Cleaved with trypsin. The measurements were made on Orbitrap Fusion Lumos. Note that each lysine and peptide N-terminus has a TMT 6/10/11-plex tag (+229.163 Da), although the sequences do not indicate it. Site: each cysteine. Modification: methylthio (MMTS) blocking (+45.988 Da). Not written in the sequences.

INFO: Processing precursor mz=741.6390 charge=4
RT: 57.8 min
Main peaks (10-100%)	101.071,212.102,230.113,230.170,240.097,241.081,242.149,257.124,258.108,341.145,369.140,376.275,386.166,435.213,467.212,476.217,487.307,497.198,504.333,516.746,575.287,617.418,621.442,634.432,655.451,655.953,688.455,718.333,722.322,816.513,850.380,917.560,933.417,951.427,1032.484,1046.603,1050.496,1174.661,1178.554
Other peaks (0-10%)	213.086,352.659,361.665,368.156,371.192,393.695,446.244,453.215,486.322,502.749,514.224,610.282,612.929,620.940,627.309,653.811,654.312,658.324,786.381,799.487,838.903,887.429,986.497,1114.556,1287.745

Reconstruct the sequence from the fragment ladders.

The neutral mass of the precursor (m/z 741.6390, 4+) is 2962.527 Da.

In the y series, reading runs from the C-terminus and begins at water plus a proton (19.018):
y1 376.275: +357.257 = K(+229.16)
y2 504.333: +128.058 = Q
y3 617.418: +113.085 = L/I
y4 688.455: +71.037 = A
y5 816.513: +128.058 = Q
y6 917.560: +101.047 = T
y7 1046.603: +129.043 = E
y8 1174.661: +128.058 = Q
y9 1287.745: +113.084 = L/I
Between the last y ion and the whole peptide (MH+): 1675.79 = unidentified residues

b series | from N-terminus | start H+ (1.007):
b2 446.244: +445.237 = maybe D + T, or E + S, after taking off the terminal +229.16; order not shown
b3 575.287: +129.043 = E
b4 722.322: +147.035 = M(+15.99)
b5 850.380: +128.058 = Q
b6 951.427: +101.047 = T
b7 1050.496: +99.069 = V
b8 1178.554: +128.058 = Q

Given the precursor mass, the b ion at 1178.554 and the y ion at 1287.745 break bonds that are 498.24 apart: unidentified residues

From these steps alone: <445.237>EM(ox)QTVQ<498.24>LQETQALQK. L = Leu or Ile.

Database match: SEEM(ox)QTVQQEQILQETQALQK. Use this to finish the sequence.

Gap 445.237 -> (tmt)-SE (445.238)
Gap 498.24 -> QEQI (498.244)
Whole peptide: calculated 2962.532 Da, measured 2962.527.

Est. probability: 0.99
Assigned peaks: y1 = 376.275 | y2 = 504.333 | y3 = 617.418 | y4 = 688.455 | y5 = 816.513 | y6 = 917.560 | y7 = 1046.603 | y8 = 1174.661 | y9 = 1287.745 | b2 = 446.244 | b3 = 575.287 | b4 = 722.322 | b5 = 850.380 | b6 = 951.427 | b7 = 1050.496 | b8 = 1178.554 | y2-H2O = 486.322 | y2-NH3 = 487.307 | y5-NH3 = 799.487 | b4-CH4SO = 658.324 | b5-CH4SO = 786.381 | b6-CH4SO = 887.429 | b6-H2O = 933.417 | b7-CH4SO = 986.497 | b7-H2O = 1032.484 | b8-CH4SO = 1114.556 | QT-H2O internal = 212.102 | QT internal = 230.113 | QE-H2O internal = 240.097 | QI internal = 242.149 | QQ internal = 257.124 | QE internal = 258.108 | QQE-H2O internal = 368.156 | EQI internal = 371.192 | QQE internal = 386.166 | M(ox)QTV internal = 476.217 | QQEQ internal = 514.224 | Imm-Q = 101.071 | whole tag = 230.170